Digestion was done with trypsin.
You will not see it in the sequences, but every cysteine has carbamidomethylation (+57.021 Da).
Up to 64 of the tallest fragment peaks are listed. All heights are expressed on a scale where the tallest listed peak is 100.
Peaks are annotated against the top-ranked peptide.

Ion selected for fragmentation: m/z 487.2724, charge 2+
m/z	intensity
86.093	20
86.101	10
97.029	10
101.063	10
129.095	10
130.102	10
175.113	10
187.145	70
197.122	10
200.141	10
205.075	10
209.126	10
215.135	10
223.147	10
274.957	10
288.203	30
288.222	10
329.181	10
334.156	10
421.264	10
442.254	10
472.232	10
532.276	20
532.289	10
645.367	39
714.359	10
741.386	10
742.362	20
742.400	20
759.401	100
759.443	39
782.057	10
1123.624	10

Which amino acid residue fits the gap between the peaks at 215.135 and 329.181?
With a residue mass of 114.043, asparagine (N) matches the gap of 114.046.

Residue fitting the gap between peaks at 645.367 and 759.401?
The match is asparagine (N): gap 114.034, residue mass 114.043.

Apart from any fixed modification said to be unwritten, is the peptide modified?
No, there is none to report.

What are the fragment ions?
y2 +LR (288.20); y4 +ED (532.28); y5 +L (645.37); y6 +N (759.40); b2 +TI (215.14); b3 +N (329.18); y6-H2O (741.39); y6-NH3 (742.36); a2 (187.15)

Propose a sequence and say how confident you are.
TINLEDLR
Confidence in the match: very high, 98%
Runners-up: none close

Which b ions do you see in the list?
b2 and b3.

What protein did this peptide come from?
Outer membrane protein (HK440_04060, A0AAE7AR21, Helicobacter pylori), residues 374 to 381 (other genes whose proteins hold it: 35).